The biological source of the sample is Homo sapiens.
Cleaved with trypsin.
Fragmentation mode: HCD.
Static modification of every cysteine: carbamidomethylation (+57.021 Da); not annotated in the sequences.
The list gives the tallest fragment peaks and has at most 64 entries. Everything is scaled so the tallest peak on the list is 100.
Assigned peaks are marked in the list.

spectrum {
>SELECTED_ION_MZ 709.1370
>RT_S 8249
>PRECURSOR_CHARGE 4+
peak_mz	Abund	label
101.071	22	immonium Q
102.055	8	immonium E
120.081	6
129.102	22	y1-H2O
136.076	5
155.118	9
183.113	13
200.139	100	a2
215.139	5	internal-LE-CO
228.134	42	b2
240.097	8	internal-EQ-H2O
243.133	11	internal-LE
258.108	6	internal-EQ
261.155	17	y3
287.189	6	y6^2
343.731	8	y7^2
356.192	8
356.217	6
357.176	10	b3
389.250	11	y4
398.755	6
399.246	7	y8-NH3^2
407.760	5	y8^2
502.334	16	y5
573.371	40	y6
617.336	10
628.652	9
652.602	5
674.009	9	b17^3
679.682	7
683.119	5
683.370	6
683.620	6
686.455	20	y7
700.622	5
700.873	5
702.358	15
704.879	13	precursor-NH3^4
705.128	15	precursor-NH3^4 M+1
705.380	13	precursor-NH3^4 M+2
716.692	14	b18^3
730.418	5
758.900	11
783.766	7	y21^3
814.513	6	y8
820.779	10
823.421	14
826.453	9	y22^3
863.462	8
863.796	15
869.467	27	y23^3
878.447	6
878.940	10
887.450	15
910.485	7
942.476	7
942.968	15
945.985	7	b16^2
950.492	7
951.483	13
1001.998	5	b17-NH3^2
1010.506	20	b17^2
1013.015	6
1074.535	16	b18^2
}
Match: NLEQTVKDLQHRLDEAEQLALKGGK, probability 90%
Modifications: none
Monoisotopic mass: 2832.5094 Da
Mass error: +3.4 ppm
Intensity explained: 66%
Observed mass: 2832.519 Da
Stretches of unproven order: N1-L2, T5-A16, G23-K25